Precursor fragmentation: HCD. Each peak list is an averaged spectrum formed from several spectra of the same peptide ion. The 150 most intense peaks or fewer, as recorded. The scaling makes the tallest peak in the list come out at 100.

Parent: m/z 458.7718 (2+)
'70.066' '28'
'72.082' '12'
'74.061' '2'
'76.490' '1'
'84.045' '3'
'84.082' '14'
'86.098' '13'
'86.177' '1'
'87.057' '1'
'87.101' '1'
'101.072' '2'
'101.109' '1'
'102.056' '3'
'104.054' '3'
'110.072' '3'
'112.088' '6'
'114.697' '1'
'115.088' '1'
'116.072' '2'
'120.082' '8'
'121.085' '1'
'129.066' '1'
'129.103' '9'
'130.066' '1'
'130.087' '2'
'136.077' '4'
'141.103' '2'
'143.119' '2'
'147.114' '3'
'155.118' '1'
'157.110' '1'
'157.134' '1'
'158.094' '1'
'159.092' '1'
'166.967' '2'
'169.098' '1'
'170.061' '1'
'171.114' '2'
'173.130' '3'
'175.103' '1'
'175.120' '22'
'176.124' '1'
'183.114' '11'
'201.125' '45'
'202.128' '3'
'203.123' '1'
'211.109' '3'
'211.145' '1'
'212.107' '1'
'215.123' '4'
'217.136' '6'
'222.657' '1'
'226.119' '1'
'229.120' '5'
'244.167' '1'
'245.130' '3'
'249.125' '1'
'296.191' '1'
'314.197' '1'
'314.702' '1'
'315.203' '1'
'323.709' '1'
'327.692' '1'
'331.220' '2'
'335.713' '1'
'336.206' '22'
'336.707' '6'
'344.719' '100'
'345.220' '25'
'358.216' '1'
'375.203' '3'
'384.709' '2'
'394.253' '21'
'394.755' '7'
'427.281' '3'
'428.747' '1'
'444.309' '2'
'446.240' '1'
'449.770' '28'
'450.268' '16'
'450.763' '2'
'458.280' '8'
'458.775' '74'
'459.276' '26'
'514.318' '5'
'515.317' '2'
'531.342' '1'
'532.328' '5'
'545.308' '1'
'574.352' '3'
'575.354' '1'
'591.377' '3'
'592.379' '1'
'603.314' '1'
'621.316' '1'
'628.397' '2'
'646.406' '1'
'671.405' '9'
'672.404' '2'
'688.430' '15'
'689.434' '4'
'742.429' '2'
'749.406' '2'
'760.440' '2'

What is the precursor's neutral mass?
915.529 Da, calculated as (m/z − 1.00728) × 2.

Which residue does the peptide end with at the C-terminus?
The residue is arginine (R).

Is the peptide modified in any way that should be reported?
No, none to report.

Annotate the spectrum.
y1 at 175.120, y2 at 331.220, y3 at 444.309, y4 at 591.377, y4++ at 296.191, y5 at 688.430, y5++ at 344.719, y6++ at 394.253, b2 at 229.120, b6 at 742.429, y1-H2O at 157.110, y1-NH3 at 158.094, y2-NH3 at 314.197, y3-NH3 at 427.281, y4-NH3 at 574.352, y5-NH3 at 671.405, y5-NH3++ at 336.206, b2-H2O at 211.109, a1 at 102.056, a2 at 201.125, precursor-H2O++ at 449.770, precursor++ at 458.775, internal PF-CO at 217.136, internal PF at 245.130, internal PFL at 358.216, internal PFLR at 514.318, Imm-P at 70.066, Imm-V at 72.082, Imm-E-H2O at 84.045, Imm-L/I at 86.098, Imm-R-NH3 at 112.088, Imm-F at 120.082, Imm-L/I isotope at 87.101, Imm-F isotope at 121.085, y1 isotope at 176.124, a2 isotope at 202.128, y5-NH3++ isotope at 336.707, y5++ isotope at 345.220, y6++ isotope at 394.755, precursor-H2O++ isotope at 450.268, precursor-H2O++ 2nd isotope at 450.763, precursor++ isotope at 459.276, internal PFLR isotope at 515.317, y4-NH3 isotope at 575.354, y4 isotope at 592.379, y5-NH3 isotope at 672.404, y5 isotope at 689.434

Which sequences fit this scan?
  EVPFLRR (99%)

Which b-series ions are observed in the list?
b2 and b6.

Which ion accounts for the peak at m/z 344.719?
Peak at m/z 344.719, assigned y5++: the last 5 residues (PFLRR), charge 2+.

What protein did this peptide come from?
Cell division ATP-binding protein FtsE (ftsE, P0A9R7), residues 73 to 79.